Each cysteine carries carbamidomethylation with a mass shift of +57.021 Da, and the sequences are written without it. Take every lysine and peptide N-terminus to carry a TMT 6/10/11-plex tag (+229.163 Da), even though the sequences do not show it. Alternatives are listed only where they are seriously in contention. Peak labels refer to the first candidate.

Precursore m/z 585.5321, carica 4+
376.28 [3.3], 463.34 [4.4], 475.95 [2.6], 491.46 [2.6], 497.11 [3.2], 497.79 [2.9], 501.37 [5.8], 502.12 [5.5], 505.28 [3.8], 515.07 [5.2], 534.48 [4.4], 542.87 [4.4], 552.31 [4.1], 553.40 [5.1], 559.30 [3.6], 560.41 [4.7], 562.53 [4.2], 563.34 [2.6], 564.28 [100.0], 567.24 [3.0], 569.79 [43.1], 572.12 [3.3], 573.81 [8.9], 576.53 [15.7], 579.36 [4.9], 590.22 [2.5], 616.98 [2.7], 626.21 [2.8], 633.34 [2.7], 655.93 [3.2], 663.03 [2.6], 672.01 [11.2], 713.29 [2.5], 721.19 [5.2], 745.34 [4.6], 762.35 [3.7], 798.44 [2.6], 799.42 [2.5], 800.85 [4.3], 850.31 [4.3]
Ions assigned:
  376.28 y1
  463.34 y2
  672.01 y9++
  590.22 b3
  721.19 b4
  850.31 b5
Rank 1: LCSMEM[Oxidation]GQEHQYHSK
Chance of being right: 95%
Theoretical neutral mass: 2338.0910 Da
Explained intensity: 10%
Bonds covered: 6 of 14
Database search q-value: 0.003
Source protein: Calcium-dependent secretion activator 1 (CADPS, Q9ULU8)
Species: Homo sapiens
Precursor neutral mass: 2338.099 Da

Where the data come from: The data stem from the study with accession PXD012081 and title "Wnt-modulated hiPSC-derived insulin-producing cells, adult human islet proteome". The sample is from Homo sapiens. Experimental condition: run type: fraction series; material: hiPSC-derived pancreatic endocrine cells and adult pancreatic islets (mixed in TMT pool); extract: basic pH reversed-phase peptide fraction. The digestion used trypsin. Spectra from Orbitrap Fusion, fragmentation method CID. Low-resolution MS/MS; allow 0.5 m/z on fragment masses.